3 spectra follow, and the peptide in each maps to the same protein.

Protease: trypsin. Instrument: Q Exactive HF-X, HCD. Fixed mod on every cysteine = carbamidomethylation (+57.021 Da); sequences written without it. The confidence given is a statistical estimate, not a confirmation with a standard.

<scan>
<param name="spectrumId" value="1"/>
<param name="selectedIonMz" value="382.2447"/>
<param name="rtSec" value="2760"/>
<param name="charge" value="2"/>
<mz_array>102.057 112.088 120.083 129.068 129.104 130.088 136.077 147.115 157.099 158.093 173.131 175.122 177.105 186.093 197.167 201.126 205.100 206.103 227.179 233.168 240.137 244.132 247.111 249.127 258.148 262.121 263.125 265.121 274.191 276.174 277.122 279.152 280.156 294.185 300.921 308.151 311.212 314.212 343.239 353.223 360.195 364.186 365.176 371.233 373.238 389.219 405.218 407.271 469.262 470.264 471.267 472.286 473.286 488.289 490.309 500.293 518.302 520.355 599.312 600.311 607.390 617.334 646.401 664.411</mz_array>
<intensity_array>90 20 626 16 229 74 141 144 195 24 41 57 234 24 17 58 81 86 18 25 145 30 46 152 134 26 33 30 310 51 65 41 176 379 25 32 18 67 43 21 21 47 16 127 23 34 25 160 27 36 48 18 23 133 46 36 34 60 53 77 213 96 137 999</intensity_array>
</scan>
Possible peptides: {"VGSLLFK": 0.99}
Ions assigned: 147.115 -> y(1) | 294.185 -> y(2) | 407.271 -> y(3) | 520.355 -> y(4) | 607.390 -> y(5) | 664.411 -> y(6) | 157.099 -> b(2) | 244.132 -> b(3) | 130.088 -> y(1)-NH3 | 276.174 -> y(2)-H2O | 646.401 -> y(6)-H2O | 129.104 -> a(2) | 373.238 -> prec-H2O 2+ | 173.131 -> int. SL-CO | 201.126 -> int. SL | 227.179 -> int. LL | 240.137 -> int. GSL-H2O | 258.148 -> int. GSL | 314.212 -> int. SLL | 371.233 -> int. GSLL | 120.083 -> Imm-F

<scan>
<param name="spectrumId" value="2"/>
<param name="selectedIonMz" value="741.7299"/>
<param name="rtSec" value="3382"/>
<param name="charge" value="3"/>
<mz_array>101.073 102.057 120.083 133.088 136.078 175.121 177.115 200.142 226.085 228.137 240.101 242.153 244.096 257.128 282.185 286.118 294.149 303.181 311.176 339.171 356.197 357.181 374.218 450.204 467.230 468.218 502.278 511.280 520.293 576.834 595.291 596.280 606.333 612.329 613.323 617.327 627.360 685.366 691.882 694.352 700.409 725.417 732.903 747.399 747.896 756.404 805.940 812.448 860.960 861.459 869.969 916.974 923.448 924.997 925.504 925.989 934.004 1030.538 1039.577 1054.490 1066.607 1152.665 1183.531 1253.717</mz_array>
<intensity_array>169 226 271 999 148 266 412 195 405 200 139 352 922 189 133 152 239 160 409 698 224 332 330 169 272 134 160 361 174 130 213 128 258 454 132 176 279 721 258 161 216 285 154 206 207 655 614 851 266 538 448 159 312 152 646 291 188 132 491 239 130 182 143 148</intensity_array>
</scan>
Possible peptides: {"ENLQQVEETLNLSLTHAQR": 0.99}
Ions assigned: 175.121 -> y(1) | 303.181 -> y(2) | 374.218 -> y(3) | 511.280 -> y(4) | 612.329 -> y(5) | 725.417 -> y(6) | 812.448 -> y(7) | 1039.577 -> y(9) | 520.293 -> y(9) 2+ | 1152.665 -> y(10) | 576.834 -> y(10) 2+ | 1253.717 -> y(11) | 627.360 -> y(11) 2+ | 691.882 -> y(12) 2+ | 756.404 -> y(13) 2+ | 805.940 -> y(14) 2+ | 869.969 -> y(15) 2+ | 934.004 -> y(16) 2+ | 244.096 -> b(2) | 357.181 -> b(3) | 747.399 -> y(13)-H2O 2+ | 747.896 -> y(13)-NH3 2+ | 860.960 -> y(15)-H2O 2+ | 861.459 -> y(15)-NH3 2+ | 924.997 -> y(16)-H2O 2+ | 226.085 -> b(2)-H2O | 339.171 -> b(3)-H2O | 467.230 -> b(4)-H2O | 468.218 -> b(4)-NH3 | 595.291 -> b(5)-H2O | 596.280 -> b(5)-NH3 | 1054.490 -> b(9)-NH3 | 916.974 -> b(16)-NH3 2+ | 102.057 -> a(1) | 200.142 -> int. NL-CO | 228.137 -> int. NL | 242.153 -> int. LQ | 257.128 -> int. QQ | 356.197 -> int. NLQ | 101.073 -> Imm-Q

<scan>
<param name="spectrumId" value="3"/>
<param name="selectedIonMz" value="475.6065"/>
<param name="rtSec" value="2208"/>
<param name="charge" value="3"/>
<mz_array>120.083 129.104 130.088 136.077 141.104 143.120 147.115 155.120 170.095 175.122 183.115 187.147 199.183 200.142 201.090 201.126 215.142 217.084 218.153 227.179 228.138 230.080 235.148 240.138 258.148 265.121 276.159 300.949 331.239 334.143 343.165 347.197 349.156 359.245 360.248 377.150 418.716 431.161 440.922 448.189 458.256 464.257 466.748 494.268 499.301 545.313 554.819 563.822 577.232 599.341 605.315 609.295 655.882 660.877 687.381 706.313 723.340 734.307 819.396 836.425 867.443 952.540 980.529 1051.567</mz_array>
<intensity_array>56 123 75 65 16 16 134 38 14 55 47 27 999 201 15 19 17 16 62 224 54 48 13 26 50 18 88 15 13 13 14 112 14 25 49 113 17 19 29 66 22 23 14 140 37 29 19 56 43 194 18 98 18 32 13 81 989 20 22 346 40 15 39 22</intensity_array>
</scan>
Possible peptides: {"NLAENRPEGLIAK": 0.99}
Ions assigned: 147.115 -> y(1) | 218.153 -> y(2) | 331.239 -> y(3) | 499.301 -> y(9) 2+ | 563.822 -> y(10) 2+ | 599.341 -> y(11) 2+ | 655.882 -> y(12) 2+ | 228.138 -> b(2) | 129.104 -> y(1)-H2O | 130.088 -> y(1)-NH3 | 201.126 -> y(2)-NH3 | 554.819 -> y(10)-H2O 2+ | 200.142 -> a(2)
Probably mixed in: IINDFAEK [z=2] - 227.179 -> b(2) | 276.159 -> y(2) | 347.197 -> y(3) | 494.268 -> y(4) | 609.295 -> y(5) | 723.340 -> y(6) | 836.425 -> y(7)

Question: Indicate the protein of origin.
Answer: Pyridoxal phosphate homeostasis protein (RAK27_15930, A0AAW9K5Z9, Carnobacterium maltaromaticum).

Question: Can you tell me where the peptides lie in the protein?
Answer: ENLQQVEETLNLSLTHAQR (5-23), NLAENRPEGLIAK (52-64), VGSLLFK (217-223).

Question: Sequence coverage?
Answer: Coverage by residue: 39 of 223 (17%).